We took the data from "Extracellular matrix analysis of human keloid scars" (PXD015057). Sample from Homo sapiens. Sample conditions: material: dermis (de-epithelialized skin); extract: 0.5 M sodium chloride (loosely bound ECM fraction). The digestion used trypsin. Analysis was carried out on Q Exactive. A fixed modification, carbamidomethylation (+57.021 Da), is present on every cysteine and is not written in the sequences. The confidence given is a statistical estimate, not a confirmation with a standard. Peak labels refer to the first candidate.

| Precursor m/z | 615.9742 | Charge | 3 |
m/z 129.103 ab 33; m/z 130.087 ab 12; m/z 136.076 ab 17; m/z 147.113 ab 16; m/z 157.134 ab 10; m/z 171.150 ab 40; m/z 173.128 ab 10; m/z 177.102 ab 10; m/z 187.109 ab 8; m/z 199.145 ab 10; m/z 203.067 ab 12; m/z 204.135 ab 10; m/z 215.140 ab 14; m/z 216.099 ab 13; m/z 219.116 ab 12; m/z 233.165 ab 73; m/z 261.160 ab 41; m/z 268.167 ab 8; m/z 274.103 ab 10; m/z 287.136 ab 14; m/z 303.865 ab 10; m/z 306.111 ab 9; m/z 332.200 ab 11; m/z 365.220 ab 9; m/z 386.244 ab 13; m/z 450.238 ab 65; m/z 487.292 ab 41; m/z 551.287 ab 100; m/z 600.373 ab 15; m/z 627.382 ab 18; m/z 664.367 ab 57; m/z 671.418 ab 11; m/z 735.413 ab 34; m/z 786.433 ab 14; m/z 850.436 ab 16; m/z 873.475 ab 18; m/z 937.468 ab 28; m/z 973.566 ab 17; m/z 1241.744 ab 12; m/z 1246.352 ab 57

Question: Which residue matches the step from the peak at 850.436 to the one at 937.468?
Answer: Between the peaks lies a gap of 87.032, matching serine (S), for which the residue mass is 87.032.

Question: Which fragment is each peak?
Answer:
mz,ion
147.113,y1+
450.238,y4+
551.287,y5+
664.367,y6+
735.413,y7+
850.436,y8+
937.468,y9+
261.160,b2+
332.200,b3+
129.103,y1-H2O+
130.087,y1-NH3+
487.292,y5-CH4SO+
600.373,y6-CH4SO+
786.433,y8-CH4SO+
873.475,y9-CH4SO+
233.165,a2+
203.067,SD internal
215.140,LT internal
216.099,SQ internal
274.103,SDA internal
287.136,ASQ internal
306.111,TGM(+15.99) internal

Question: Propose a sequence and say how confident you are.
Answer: IFASQASGFSDALTGM(+15.99)VK
Confidence: very strong, 99%
Next best: none found